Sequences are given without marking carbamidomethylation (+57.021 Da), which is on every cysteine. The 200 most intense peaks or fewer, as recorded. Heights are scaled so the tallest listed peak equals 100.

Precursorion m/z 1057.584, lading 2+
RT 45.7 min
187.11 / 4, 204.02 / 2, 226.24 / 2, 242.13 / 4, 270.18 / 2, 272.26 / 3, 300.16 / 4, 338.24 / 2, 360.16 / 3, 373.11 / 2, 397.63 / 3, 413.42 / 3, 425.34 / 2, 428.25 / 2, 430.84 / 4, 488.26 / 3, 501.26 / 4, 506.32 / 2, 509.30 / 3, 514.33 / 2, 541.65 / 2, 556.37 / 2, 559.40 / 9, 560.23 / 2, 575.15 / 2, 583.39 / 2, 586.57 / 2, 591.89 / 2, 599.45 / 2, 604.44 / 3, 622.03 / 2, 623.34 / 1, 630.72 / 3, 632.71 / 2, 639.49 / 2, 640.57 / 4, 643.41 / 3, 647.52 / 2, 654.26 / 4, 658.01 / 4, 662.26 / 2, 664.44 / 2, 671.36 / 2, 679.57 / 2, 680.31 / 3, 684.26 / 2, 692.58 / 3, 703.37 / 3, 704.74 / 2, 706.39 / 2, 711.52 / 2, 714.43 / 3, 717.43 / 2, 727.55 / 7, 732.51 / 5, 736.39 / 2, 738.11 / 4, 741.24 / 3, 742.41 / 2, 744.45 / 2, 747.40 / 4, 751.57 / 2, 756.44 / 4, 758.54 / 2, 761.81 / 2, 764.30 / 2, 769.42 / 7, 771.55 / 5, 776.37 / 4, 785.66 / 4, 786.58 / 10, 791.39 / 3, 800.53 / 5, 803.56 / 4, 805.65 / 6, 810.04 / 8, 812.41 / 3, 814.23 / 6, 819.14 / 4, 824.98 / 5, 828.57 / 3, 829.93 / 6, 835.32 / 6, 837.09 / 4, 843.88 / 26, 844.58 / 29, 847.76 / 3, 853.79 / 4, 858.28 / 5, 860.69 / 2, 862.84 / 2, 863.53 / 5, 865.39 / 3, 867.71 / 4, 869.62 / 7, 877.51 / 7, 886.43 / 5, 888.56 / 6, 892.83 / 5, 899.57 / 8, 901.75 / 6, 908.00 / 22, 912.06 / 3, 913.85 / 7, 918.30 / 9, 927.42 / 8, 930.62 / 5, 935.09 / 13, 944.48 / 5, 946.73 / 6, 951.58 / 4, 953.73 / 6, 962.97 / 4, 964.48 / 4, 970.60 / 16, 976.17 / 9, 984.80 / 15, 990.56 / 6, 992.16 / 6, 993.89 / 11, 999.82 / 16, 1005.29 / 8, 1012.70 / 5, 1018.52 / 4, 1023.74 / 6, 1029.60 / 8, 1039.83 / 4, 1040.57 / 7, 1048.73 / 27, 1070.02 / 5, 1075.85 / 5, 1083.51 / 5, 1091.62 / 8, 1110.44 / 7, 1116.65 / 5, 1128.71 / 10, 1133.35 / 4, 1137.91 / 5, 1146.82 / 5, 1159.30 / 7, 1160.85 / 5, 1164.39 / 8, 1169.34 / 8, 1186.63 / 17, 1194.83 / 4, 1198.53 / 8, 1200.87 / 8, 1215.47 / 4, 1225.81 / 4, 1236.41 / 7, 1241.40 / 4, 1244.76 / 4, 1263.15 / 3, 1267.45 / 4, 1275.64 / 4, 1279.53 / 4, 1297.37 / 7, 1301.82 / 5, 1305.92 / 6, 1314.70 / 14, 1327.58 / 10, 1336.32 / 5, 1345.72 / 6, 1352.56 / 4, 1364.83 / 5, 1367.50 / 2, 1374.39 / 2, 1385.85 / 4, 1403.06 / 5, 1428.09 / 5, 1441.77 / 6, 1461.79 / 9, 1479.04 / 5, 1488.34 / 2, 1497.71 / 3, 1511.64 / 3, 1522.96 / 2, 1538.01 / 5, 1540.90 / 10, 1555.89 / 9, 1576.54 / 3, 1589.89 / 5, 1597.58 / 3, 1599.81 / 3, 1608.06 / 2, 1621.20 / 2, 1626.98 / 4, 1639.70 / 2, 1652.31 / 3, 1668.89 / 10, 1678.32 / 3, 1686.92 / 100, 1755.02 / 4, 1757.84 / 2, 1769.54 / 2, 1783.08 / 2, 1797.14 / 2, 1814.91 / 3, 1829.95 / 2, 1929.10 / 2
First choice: DALKPQFKAEAEKVAGANVK [confident]
Formula: C94H156N26O29 | Intensity explained: 31% | Bond coverage: 15 of 19 | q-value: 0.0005 | Source protein: ATP synthase subunit epsilon, mitochondrial (ATP5F1E, A0A6J0UIW2) | Position in protein: 25-44 | Protein's organism: Pogona vitticeps
Fragment assignments: 187.11 [b2+], 272.26 [a3+], 300.16 [b3+], 360.16 [y3+], 428.25 [b4+], 488.26 [y5+], 559.40 [y6+], 560.23 [y6+ M+1], 786.58 [y8+], 800.53 [b7+], 843.88 [y16++], 908.00 [y17++], 935.09 [b18++], 984.80 [b19++], 999.82 [b9+], 1048.73 [parent-H2O++], 1128.71 [b10+], 1186.63 [y12+], 1314.70 [y13+], 1461.79 [y14+], 1555.89 [b14+], 1589.89 [y15+], 1626.98 [b15+], 1668.89 [y16-H2O+], 1686.92 [y16+], 1755.02 [b17+]

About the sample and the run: Source organism: Pogona vitticeps. The proteins underwent trypsin digestion. Spectra from Orbitrap Fusion Lumos. Fragment tolerance: 0.5 m/z.